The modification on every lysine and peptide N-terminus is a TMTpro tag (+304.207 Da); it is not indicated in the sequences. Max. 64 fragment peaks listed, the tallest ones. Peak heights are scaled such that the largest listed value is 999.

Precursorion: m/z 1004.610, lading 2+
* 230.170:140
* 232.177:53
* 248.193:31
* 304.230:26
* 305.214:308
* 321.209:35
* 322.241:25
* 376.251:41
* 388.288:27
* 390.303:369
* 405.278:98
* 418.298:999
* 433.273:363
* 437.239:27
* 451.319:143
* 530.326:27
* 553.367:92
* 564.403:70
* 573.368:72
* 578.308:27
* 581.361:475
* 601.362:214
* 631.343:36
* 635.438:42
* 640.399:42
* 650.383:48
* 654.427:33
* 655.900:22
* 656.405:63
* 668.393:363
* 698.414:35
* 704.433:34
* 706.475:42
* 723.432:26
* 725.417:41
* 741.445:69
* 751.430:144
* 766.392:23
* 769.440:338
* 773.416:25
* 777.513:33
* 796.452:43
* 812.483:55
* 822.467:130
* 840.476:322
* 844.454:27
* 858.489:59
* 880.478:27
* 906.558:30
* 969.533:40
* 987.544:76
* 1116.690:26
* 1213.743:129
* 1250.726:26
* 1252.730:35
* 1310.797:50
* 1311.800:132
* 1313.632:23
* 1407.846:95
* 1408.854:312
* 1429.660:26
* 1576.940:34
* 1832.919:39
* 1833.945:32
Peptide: QPAPPPPLEAAALK
Confidence in the match: 0.99
Modifications: only the fixed ones | Theoretical neutral mass: 2007.2014 Da | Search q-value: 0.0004 | Protein match: Kinectin (Ktn1, Q61595) | Protein positions: 151-164 | Order not shown by the fragments: P7-L8
Peak assignments: {"y1": 451.319, "y2": 564.403, "y3": 635.438, "y4": 706.475, "y5": 777.513, "y6": 906.558, "y8": 1116.690, "y9": 1213.743, "y10": 1310.797, "y10^2": 655.900, "y11": 1407.846, "y11^2": 704.433, "b1": 433.273, "b2": 530.326, "b3": 601.362, "b4": 698.414, "a1": 405.278, "a3": 573.368, "internal PPLE": 437.239, "internal PPPPLE": 631.343, "tag ion": 305.214}

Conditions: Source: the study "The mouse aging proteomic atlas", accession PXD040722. The sample was prepared from Mus musculus. Conditions of this sample: strain: C57BL/6J; genotype: wild type; mixed in run: ages 6, 15, 24 and 30 months. Proteolytic enzyme: trypsin. The measurements were made on Orbitrap Fusion Lumos.